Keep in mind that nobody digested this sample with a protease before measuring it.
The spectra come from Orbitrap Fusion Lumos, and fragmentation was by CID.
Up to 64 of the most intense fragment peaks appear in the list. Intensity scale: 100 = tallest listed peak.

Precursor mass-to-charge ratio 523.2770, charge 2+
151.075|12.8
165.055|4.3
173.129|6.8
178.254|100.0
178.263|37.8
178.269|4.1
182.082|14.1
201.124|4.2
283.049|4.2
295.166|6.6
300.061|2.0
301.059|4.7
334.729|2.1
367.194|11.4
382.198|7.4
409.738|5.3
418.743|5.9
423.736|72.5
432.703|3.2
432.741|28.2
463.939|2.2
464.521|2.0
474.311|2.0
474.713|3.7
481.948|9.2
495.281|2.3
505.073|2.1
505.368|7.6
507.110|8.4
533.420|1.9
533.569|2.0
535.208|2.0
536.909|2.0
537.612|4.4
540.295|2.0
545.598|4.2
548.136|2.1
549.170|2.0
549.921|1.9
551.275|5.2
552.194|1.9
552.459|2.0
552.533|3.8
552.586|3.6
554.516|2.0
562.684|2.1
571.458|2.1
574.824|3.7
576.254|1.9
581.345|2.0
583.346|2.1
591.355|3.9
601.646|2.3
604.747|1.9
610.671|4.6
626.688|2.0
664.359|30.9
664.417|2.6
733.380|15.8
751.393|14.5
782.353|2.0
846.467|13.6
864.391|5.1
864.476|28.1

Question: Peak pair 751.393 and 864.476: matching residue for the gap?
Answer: The two peaks differ by 113.083; this matches leucine or isoleucine (L/I), residue mass 113.084.

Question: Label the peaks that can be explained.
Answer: 182.082 (y1+ +Y); 295.166 (y2+ +I); 382.198 (y3+ +S); 495.281 (y4+ +I); 551.275 (b4+); 664.359 (b5+ +I); 751.393 (b6+ +S); 864.476 (b7+ +I); 432.741 (b7++); 733.380 (b6-H2O+); 367.194 (b6-H2O++); 846.467 (b7-H2O+); 423.736 (b7-H2O++); 173.129 (internal IS-CO); 201.124 (internal IS)

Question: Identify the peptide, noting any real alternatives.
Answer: HHYLISIY
Chance of being right: 98%

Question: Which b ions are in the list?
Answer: b4, b5, b6 and b7.